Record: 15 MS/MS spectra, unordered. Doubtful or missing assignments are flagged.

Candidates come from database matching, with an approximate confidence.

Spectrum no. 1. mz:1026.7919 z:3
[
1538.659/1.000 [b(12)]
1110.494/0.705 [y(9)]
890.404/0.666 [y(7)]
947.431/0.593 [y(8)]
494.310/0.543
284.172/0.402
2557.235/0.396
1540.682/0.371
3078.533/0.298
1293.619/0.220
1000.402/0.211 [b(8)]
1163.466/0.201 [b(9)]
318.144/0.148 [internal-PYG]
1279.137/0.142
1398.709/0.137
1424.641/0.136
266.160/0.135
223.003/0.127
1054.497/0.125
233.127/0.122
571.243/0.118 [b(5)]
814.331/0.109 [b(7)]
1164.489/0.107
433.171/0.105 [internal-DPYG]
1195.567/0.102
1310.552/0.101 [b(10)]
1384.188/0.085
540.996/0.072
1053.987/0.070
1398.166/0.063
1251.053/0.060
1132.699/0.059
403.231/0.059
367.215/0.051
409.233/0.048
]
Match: RDPSDNEWYFIDPYGIYGPPEC[+57.0215]YPK
Match confidence: highly likely, 90%
Alternative assignments: none close
Monoisotopic mass: 3077.3542 Da
Taxon: Nitrososphaera viennensis

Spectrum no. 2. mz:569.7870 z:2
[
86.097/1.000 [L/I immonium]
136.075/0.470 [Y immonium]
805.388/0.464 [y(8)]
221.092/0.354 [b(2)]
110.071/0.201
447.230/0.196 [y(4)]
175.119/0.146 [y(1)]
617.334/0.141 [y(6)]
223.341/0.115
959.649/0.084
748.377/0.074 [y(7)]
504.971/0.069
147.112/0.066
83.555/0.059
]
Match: YGLGMGLGSQR
Match confidence: almost certain, 99%
Alternative assignments: none close
Monoisotopic mass: 1137.5601 Da
Taxon: Nitrososphaera viennensis

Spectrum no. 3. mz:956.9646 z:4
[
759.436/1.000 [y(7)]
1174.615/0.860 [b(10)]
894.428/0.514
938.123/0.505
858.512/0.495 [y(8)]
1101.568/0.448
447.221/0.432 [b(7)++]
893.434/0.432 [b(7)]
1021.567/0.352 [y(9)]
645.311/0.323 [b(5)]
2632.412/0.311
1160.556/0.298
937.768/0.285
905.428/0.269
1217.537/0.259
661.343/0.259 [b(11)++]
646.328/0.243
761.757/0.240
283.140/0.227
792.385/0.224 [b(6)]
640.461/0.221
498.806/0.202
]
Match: HQELHFTPLAFAINDDNKEC[+57.0215]FFEYVSLLNGQK
Match confidence: highly likely, 90%
Alternative assignments: none close
Monoisotopic mass: 3823.8304 Da
Taxon: Nitrososphaera viennensis

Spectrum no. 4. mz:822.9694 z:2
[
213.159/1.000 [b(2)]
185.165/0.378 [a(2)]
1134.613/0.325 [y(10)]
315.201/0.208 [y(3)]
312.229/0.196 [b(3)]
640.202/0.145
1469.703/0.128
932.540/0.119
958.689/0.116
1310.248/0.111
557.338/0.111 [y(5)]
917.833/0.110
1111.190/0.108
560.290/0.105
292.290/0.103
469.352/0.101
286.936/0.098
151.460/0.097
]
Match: LVVAQSDVYLNKPAK
Match confidence: highly likely, 90%
Alternative assignments: none close
Monoisotopic mass: 1643.9247 Da
Taxon: Nitrososphaera viennensis

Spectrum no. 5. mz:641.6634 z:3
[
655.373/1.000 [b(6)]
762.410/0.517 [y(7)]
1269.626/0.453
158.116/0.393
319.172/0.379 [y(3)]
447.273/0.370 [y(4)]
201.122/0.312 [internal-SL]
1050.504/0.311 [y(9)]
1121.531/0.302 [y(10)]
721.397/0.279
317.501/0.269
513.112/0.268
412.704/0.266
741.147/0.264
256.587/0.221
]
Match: KVQDAIFAC[+57.0215]QDSLKGSR
Match confidence: highly likely, 90%
Alternative assignments: none close
Monoisotopic mass: 1921.9680 Da
Taxon: Nitrososphaera viennensis

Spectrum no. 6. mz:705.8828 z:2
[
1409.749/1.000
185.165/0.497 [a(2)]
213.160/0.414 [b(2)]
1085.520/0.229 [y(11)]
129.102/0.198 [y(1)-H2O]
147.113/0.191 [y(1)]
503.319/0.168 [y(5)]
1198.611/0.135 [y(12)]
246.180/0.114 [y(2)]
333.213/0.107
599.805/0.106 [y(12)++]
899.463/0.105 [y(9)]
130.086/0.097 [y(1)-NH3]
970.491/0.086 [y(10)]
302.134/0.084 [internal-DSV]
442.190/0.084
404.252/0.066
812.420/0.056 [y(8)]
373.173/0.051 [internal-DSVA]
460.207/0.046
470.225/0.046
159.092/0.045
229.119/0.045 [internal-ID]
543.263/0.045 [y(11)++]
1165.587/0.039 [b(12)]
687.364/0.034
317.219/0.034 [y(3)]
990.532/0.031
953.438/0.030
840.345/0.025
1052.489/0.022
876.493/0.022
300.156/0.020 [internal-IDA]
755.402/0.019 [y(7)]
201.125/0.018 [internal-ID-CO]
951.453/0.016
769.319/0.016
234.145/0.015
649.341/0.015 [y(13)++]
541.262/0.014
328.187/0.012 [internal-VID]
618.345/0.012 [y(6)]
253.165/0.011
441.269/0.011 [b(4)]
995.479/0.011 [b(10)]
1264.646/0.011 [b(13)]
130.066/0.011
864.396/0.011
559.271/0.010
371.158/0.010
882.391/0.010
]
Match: LVIDASGHDSVAVK
Match confidence: almost certain, 99%
Alternative assignments: none close
Monoisotopic mass: 1409.7514 Da
Taxon: Nitrososphaera viennensis

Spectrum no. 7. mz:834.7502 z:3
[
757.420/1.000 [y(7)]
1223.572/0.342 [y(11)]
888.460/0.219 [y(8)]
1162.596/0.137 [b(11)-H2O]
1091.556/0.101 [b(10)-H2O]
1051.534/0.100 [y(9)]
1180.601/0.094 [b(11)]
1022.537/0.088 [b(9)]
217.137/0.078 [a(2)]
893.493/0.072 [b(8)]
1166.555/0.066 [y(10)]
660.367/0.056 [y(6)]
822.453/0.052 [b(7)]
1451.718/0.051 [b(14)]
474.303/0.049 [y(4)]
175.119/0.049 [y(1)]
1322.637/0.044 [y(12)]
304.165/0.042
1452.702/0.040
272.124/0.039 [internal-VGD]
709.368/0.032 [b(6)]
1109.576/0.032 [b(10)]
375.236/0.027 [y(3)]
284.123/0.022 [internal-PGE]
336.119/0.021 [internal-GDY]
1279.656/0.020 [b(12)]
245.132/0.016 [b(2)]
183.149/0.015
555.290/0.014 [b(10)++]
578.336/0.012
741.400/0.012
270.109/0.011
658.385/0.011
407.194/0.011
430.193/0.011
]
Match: MIVLHDLAESAVGDYMPGEVSIR
Match confidence: almost certain, 99%
Alternative assignments: none close
Monoisotopic mass: 2501.2294 Da
Taxon: Nitrososphaera viennensis

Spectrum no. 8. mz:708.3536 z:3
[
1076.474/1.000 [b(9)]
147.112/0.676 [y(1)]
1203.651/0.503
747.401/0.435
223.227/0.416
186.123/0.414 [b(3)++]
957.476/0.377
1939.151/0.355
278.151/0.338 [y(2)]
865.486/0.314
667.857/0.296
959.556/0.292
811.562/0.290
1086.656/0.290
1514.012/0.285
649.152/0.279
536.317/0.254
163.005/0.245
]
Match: TLREMNDTDLSQKLAEMK
Match confidence: about even, 60%
Alternative assignments: none close

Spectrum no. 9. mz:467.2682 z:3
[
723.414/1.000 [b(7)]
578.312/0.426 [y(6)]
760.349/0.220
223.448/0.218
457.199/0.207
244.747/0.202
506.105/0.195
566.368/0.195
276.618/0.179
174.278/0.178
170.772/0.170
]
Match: VGRPLAEVATASTK
Match confidence: about even, 60%
Alternative assignments: none close

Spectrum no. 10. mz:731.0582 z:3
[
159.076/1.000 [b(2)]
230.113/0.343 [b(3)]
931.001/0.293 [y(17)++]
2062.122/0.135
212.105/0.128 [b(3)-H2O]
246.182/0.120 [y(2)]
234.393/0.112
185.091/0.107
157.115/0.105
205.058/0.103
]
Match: TGATTEENPKFLKTGDAAIVK
Match confidence: about even, 60%
Alternative assignments: none close

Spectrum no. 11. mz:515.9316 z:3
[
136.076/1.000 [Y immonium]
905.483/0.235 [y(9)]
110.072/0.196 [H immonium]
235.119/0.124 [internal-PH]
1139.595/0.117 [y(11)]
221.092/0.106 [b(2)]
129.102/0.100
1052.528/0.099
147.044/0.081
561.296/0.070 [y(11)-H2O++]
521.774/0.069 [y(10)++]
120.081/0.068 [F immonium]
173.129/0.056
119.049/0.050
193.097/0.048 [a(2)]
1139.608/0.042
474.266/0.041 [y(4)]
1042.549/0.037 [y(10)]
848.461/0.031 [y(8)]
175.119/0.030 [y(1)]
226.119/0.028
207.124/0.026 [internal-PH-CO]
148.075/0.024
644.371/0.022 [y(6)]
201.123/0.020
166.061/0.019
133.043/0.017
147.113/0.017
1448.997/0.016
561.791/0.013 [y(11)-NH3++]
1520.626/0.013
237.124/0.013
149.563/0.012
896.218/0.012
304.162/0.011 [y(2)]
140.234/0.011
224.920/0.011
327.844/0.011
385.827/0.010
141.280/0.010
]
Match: YGSVPHGGFGLGIER
Match confidence: almost certain, 99%
Alternative assignments: none close
Monoisotopic mass: 1544.7736 Da
Taxon: Nitrososphaera viennensis

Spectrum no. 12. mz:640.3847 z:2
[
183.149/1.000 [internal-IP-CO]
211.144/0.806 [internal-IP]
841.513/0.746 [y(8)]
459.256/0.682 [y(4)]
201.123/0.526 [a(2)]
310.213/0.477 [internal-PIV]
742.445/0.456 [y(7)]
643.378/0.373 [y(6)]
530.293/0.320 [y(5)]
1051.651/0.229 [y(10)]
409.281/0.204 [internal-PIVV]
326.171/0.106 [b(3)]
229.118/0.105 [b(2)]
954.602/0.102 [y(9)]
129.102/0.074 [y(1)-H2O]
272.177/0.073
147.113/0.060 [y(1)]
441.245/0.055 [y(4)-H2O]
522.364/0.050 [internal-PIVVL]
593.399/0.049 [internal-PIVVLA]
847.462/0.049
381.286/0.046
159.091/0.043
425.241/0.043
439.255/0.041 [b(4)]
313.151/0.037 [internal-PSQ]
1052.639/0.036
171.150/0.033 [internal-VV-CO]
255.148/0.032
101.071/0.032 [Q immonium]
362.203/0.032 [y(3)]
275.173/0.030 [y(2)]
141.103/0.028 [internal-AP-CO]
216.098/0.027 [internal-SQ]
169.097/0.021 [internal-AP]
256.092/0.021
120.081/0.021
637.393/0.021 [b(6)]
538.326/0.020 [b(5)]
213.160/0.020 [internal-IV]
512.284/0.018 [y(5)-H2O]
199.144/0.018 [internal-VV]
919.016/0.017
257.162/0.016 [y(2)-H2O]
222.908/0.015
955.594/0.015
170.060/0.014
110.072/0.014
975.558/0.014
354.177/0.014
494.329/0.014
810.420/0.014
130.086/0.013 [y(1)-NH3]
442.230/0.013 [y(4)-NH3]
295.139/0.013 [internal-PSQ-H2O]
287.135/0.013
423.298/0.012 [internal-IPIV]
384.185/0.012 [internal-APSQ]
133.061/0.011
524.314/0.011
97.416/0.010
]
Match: DIPIVVLAPSQK
Match confidence: almost certain, 99%
Alternative assignments: none close
Monoisotopic mass: 1278.7547 Da
Taxon: Nitrososphaera viennensis

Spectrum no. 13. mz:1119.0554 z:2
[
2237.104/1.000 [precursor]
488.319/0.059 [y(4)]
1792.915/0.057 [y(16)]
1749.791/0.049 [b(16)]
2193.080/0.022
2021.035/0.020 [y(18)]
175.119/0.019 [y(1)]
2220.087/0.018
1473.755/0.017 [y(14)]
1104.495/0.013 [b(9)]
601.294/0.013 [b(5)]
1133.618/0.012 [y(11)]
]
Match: SEIDRYPNEATVGTTDIVTR
Match confidence: highly likely, 90%
Alternative assignments: none close
Monoisotopic mass: 2236.0972 Da
Taxon: Nitrososphaera viennensis

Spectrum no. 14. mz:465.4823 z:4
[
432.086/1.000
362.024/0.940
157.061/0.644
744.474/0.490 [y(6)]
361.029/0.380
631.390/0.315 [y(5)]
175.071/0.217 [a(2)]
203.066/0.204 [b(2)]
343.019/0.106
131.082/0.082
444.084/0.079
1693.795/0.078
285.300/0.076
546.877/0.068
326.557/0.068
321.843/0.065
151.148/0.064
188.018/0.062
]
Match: SDNTESMNHVITNKIR
Match confidence: about even, 60%
Alternative assignments: none close

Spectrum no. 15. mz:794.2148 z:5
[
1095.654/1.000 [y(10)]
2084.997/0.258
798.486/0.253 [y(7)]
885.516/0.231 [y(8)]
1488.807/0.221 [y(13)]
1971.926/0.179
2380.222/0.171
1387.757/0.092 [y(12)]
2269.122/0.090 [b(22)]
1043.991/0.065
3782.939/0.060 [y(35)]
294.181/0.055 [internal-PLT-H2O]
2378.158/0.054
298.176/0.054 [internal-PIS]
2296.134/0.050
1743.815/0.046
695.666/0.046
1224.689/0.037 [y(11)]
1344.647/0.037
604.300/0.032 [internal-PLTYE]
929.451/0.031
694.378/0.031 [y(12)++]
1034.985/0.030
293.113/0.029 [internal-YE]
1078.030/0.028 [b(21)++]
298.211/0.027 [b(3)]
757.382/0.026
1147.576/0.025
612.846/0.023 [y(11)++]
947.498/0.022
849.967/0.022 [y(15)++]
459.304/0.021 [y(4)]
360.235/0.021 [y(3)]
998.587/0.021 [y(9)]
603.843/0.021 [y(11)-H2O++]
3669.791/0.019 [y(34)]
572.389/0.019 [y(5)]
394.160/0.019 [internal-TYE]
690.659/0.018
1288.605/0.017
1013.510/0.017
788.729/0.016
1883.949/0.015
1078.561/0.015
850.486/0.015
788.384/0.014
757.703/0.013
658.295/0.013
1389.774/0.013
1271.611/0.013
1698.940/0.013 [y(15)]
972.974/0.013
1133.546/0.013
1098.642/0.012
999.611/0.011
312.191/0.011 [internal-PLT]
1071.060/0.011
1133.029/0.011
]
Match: AIIGENAFGHESGIHTHGVINNPLTYEPISPELVGRK
Match confidence: highly likely, 90%
Alternative assignments: none close
Monoisotopic mass: 3966.0388 Da
Taxon: Nitrososphaera viennensis

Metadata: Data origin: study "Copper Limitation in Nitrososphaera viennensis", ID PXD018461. Sample organism: Nitrososphaera viennensis EN76. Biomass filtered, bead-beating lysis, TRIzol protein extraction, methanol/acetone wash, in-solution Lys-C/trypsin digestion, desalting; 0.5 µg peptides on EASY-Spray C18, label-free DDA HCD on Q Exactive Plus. Digestion: trypsin. The data come from Q Exactive Plus. Multiply charged fragments may be listed at their singly charged m/z, since the data were charge-deconvoluted.